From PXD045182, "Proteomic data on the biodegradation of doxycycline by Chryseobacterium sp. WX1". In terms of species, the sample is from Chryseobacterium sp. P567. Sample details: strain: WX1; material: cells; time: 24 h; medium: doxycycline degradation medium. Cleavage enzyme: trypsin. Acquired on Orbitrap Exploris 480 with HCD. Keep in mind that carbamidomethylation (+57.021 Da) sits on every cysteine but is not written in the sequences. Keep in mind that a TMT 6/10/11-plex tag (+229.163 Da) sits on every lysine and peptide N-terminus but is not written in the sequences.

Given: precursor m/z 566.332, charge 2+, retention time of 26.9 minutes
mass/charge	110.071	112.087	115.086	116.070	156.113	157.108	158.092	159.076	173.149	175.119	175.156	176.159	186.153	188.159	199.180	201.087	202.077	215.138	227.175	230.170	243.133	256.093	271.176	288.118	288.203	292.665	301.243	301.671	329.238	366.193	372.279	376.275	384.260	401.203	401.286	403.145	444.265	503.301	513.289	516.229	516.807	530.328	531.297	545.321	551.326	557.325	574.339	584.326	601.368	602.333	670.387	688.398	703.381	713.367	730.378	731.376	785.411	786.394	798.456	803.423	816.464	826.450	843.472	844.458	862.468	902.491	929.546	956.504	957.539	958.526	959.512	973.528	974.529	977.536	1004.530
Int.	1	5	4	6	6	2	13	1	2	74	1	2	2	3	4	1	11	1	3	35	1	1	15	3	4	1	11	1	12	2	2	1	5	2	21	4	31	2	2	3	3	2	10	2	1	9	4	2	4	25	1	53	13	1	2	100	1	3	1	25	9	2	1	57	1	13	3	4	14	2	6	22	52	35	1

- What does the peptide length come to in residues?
  8 residues.

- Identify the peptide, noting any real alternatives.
  1) VDSAELLR (99%)

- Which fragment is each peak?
  - 112.087: immonium R-NH3
- 157.108: y1-H2O
- 158.092: y1-NH3
- 159.076: int(SA)
- 175.119: y1
- 199.180: int(LL-CO)
- 201.087: int(AE)
- 215.138: int(EL-CO)
- 227.175: int(LL)
- 230.170: tag ion
- 243.133: int(EL)
- 271.176: y2-NH3
- 288.118: int(SAE)
- 288.203: y2
- 301.243: a1
- 329.238: b1
- 384.260: y3-NH3
- 401.203: int(SAEL)
- 401.286: y3
- 403.145: int(DSAE)
- 444.265: b2
- 503.301: a3
- 513.289: b3-H2O
- 530.328: y4
- 531.297: b3
- 557.325: p-H2O 2+
- 574.339: a4
- 584.326: b4-H2O
- 601.368: y5
- 602.333: b4
- 670.387: y6-H2O
- 688.398: y6
- 703.381: a5
- 713.367: b5-H2O
- 731.376: b5
- 785.411: y7-H2O
- 786.394: y7-NH3
- 803.423: y7
- 816.464: a6
- 826.450: b6-H2O
- 844.458: b6
- 929.546: a7
- 957.539: b7

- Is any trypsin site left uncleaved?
  No.

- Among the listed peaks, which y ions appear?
  y1, y2, y3, y4, y5, y6 and y7.

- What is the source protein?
  TIGR01777 family protein (EU348_15875, A0A411DQH0, Chryseobacterium indologenes), residues 87 to 94.